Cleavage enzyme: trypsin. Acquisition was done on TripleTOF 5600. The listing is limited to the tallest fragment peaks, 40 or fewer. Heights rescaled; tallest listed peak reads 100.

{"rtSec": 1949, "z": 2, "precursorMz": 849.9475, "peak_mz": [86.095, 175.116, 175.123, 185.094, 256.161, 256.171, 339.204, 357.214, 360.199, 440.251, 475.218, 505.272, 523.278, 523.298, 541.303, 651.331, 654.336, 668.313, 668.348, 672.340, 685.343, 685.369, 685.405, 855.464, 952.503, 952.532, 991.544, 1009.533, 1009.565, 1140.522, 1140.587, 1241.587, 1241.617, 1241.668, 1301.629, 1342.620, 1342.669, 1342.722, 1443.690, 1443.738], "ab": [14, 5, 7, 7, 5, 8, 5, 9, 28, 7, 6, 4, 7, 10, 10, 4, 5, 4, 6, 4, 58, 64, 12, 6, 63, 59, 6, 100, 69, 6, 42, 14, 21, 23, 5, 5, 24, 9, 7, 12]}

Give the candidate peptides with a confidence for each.
AALTTTMGPGIPLDANR (secure, 99%)

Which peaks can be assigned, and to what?
175.116 = y1+, 360.199 = y3+, 475.218 = y4+, 685.369 = y6+, 855.464 = y8+, 952.532 = y9+, 1009.533 = y10+, 505.272 = y10++, 1140.587 = y11+, 1241.617 = y12+, 1342.669 = y13+, 1443.738 = y14+, 256.161 = b3+, 357.214 = b4+, 668.348 = y6-NH3+, 991.544 = y10-H2O+, 339.204 = b4-H2O+, 440.251 = b5-H2O+, 541.303 = b6-H2O+, 672.340 = b7-H2O+, 86.095 = immonium L/I